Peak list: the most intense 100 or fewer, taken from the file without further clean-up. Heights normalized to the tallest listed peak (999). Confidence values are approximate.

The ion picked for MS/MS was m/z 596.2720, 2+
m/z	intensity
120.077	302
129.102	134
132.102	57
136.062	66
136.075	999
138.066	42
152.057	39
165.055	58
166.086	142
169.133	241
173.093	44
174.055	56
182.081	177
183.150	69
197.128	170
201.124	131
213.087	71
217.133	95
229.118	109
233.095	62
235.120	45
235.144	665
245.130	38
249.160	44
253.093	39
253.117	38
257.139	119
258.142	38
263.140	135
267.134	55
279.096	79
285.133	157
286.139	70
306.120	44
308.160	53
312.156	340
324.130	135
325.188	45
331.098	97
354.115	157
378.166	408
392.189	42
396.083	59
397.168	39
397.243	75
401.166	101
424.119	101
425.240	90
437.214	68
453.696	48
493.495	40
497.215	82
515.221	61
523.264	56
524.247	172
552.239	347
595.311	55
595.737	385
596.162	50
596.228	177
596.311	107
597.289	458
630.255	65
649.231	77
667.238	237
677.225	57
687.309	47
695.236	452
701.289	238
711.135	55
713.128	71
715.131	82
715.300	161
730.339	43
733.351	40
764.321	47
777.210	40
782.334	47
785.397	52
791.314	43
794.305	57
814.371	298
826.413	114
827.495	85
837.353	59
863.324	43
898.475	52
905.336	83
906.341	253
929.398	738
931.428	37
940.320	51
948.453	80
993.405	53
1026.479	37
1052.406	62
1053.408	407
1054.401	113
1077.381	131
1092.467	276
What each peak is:
y1 166.086
y4 515.221
y5 630.255
y6 701.289
y8 929.398
y9 1092.467
b2 263.140
b3 378.166
b7 814.371
y4-H2O 497.215
b2-H2O 245.130
a2 235.144
internal-ADH 324.130
internal-IADH 437.214
imm(Y) 136.075
ID: VYDIADHPDF [high]
PTMs: none
Formula: C55H74N12O18
Monoisotopic mass: 1190.5244 Da
Precursor mass error: +4.2 ppm
Matched intensity: 33%
Bonds covered: 8 of 9
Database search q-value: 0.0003
From protein: (E3-independent) E2 ubiquitin-conjugating enzyme (UBE2O, Q9C0C9)
Residues: 642-651
Taxon: Homo sapiens
Observed mass: 1190.529 Da

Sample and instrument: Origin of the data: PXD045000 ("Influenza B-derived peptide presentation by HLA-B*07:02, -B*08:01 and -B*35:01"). Origin (species): Homo sapiens. The peptides under study were measured in the absence of a protease digestion step. The experiment used Q Exactive as its mass spectrometer.